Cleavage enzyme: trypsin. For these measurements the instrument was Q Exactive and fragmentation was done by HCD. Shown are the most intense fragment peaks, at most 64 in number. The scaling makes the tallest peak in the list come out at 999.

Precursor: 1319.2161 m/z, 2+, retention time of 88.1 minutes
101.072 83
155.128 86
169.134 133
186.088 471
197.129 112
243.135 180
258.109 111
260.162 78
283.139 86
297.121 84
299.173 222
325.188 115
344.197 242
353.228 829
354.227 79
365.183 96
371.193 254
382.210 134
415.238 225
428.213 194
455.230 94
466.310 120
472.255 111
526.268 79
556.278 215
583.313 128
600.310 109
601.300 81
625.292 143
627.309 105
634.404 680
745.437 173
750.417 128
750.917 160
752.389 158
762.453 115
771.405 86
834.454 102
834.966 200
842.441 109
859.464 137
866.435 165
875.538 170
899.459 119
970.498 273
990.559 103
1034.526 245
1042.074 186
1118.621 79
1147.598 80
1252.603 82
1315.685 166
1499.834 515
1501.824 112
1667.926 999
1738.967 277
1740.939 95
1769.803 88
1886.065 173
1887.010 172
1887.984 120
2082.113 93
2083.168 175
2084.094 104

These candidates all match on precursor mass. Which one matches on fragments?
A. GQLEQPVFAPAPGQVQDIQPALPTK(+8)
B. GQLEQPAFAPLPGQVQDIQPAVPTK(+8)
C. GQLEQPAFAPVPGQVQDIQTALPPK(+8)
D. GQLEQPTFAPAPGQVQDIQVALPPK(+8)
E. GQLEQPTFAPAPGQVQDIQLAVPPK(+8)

A
Matched b and y ions by option: 21 for A, 7 for B, 13 for C, 6 for D and 6 for E.

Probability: 99%
Peak assignments:
| m/z | ion |
|---|---|
| 101.072 | immonium Q |
| 155.128 | y1 |
| 169.134 | int(PV-CO) |
| 186.088 | b2 |
| 197.129 | int(PV) |
| 243.135 | int(LE) |
| 258.109 | int(EQ) |
| 283.139 | int(PGQ) |
| 299.173 | b3 |
| 325.188 | int(QPV) |
| 344.197 | int(PVF) |
| 353.228 | y3 |
| 371.193 | int(QLE) |
| 382.210 | int(PGQV) |
| 428.213 | b4 |
| 466.310 | y4 |
| 472.255 | int(QPVF) |
| 556.278 | b5 |
| 625.292 | int(PGQVQD) |
| 634.404 | y6 |
| 745.437 | y7-NH3 |
| 750.417 | y14 2+ |
| 750.917 | y14 2+ 13C |
| 752.389 | b7 |
| 762.453 | y7 |
| 834.454 | y16 2+ |
| 875.538 | y8 |
| 899.459 | b8 |
| 970.498 | b9 |
| 990.559 | y9 |
| 1118.621 | y10 |
| 1499.834 | y14 |
| 1667.926 | y16 |
| 1738.967 | y17 |
| 2082.113 | y20 |